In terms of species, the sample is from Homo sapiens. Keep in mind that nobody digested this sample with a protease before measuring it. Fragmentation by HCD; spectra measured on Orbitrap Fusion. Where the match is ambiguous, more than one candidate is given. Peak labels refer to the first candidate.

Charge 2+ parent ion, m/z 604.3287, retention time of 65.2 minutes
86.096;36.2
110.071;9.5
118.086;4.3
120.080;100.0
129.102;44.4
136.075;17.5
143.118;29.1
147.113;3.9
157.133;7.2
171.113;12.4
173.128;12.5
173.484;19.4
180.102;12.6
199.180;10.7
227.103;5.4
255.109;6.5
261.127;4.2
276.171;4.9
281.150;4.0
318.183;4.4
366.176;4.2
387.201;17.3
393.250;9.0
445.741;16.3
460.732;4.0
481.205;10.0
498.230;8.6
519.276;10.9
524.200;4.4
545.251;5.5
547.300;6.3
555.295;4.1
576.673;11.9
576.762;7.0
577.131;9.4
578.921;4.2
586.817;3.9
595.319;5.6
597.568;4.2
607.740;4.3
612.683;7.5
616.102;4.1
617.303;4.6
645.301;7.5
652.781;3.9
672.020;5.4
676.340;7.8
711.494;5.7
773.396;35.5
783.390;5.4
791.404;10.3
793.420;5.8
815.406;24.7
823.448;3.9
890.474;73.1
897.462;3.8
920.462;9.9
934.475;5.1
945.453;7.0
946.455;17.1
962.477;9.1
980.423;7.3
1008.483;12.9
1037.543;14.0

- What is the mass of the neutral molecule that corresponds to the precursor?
  1206.643 Da; that is (m/z − 1.00728) times 2.

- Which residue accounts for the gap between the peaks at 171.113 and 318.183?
  Peak-to-peak difference 147.070; matches phenylalanine (F), residue mass 147.068.

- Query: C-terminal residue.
  Valine (V)

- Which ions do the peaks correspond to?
  118.086: y1 +V
393.250: y3 +FK
793.420: y6 +ERD
890.474: y7 +P
445.741: y7^2+
1037.543: y8 +F
519.276: y8^2+
171.113: b2 +GL
318.183: b3 +F
815.406: b7
962.477: b8 +F
945.453: b8-NH3
143.118: a2
934.475: a8
595.319: prec-H2O^2+
227.103: PE internal
276.171: FK internal
498.230: PERD internal
547.300: RDFK internal
645.301: PERDF internal
773.396: PERDFK internal
86.096: imm(L/I)
120.080: imm(F)

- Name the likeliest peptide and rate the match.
  GLFPERDFKV
Match probability: 0.99

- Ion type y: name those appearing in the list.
  y1, y3, y6, y7 and y8.